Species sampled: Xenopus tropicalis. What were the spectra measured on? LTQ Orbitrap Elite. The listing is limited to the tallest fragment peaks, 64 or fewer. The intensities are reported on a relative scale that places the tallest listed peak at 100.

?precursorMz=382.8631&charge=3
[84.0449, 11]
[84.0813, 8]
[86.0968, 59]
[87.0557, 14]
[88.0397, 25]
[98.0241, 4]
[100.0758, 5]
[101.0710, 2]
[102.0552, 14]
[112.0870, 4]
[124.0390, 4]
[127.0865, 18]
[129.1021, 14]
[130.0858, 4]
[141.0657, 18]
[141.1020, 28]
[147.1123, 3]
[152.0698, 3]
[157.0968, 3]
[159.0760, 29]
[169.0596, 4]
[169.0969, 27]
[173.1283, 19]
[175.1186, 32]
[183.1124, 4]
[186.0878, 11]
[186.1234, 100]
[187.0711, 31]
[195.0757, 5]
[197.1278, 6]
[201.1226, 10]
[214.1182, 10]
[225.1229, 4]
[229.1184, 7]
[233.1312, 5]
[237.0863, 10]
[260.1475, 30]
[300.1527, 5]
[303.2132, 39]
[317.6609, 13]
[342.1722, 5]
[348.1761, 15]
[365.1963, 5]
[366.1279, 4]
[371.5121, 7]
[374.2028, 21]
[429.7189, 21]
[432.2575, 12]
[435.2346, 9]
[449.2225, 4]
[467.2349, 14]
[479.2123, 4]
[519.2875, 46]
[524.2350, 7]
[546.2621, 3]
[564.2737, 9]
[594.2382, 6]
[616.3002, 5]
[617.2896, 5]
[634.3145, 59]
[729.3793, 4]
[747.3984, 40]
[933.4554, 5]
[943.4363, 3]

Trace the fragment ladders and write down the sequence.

Precursor at m/z 382.8631 and 3+, hence neutral mass 1145.567 Da.

Reading from the C-terminal end, the y series starts at water plus a proton (19.018):
y1 175.1186: +156.1008 = R
y2 303.2132: +128.0946 = K
y3 432.2575: +129.0443 = E
y4 519.2875: +87.0300 = S
y5 634.3145: +115.0270 = D
y6 747.3984: +113.0839 = L/I
y8 933.4554: +186.0570 = a gap that fits A + D, or E + G (order open)
MH+ exceeds the last y ion by 213.12, corresponding to a gap that fits G + R, or N + V (order open)

Putting the steps together: [213.12][186.0570]LDSEKR. This is not a full sequence. L is written for L/I.

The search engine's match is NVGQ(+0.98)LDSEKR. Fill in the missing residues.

213.12 Da is NV, whose residues add up to 213.111.
186.0570 Da is GQ(+0.98), whose residues add up to 186.064.
The peptide's calculated mass is 1145.568 Da.

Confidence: 99%
Assignments: 186.1234 is a2, 634.3145 is y5, 86.0968 is imm. L/I, 519.2875 is y4, 747.3984 is y6, 303.2132 is y2, 175.1186 is y1, 187.0711 is int. GQ(+0.98), 260.1475 is y4++, 159.0760 is int. GQ(+0.98)-CO, 88.0397 is imm. D, 374.2028 is y6++, 429.7189 is y7-H2O++, 102.0552 is imm. E, 467.2349 is y8++, 129.1021 is int. VG-CO, 87.0557 is a1, 317.6609 is y5++, 432.2575 is y3, 84.0449 is imm. E-H2O, 214.1182 is b2, 201.1226 is int. LD-CO, 84.0813 is imm. K-NH3, 229.1184 is int. LD, 365.1963 is y6-H2O++, 616.3002 is y5-H2O, 617.2896 is y5-NH3, 300.1527 is int. GQ(+0.98)L, 933.4554 is y8, 112.0870 is imm. R-NH3, 157.0968 is int. VG